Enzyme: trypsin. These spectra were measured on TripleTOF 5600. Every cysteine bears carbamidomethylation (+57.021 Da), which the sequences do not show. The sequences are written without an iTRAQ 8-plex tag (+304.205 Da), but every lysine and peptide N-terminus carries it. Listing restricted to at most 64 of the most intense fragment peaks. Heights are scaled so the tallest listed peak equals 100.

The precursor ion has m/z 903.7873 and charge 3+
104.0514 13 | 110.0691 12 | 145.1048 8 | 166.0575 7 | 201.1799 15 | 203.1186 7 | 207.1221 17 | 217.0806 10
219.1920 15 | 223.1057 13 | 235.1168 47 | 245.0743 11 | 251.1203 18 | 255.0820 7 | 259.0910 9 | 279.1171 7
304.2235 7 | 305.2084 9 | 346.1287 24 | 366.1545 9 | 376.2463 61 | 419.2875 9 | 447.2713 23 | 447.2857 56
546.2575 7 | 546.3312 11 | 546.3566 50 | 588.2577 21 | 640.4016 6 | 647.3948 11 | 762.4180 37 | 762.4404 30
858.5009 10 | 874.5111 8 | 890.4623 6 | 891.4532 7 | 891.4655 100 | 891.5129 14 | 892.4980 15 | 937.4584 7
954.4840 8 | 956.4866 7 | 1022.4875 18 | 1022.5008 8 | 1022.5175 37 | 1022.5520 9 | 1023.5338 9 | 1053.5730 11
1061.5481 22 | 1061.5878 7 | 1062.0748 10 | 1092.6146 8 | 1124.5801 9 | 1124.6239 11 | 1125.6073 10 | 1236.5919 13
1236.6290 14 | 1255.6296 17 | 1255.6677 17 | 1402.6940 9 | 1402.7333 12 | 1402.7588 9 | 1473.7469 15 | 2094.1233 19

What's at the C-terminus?
Glycine (G).

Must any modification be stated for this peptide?
No, there is none to report.

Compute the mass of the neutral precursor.
2708.340 Da, the result of (m/z minus 1.00728) times 3.

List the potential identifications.
AAVTDEMVDAFMAVRPLPHMFG - 99%

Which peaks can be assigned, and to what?
b_6 (891.47) | b_1 (376.25) | b_2 (447.29) | b_3 (546.36) | internal PH (235.12) | b_7 (1022.52) | b_5 (762.44) | b_17^2 (1061.55) | y_5 (588.26) | internal FM-CO (251.12) | y_11 (1255.63) | internal PH-CO (207.12) | y_13 (1473.75) | b_9 (1236.59) | Imm-M (104.05) | y_2 (223.11) | Imm-H (110.07) | y_9 (1053.57) | y_10 (1124.62) | b_4 (647.39) | internal DE (245.07) | internal TD (217.08) | y_12 (1402.69) | a_2 (419.29) | y_8 (954.48) | y_8-NH3 (937.46) | b_15^2 (956.49) | internal FM (279.12)

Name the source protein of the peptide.
Tryptophan--tRNA ligase, cytoplasmic (Ahy_A09g046200, A0A445BP44), residues 391 to 412.

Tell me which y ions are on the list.
y2, y5, y8, y9, y10, y11, y12 and y13.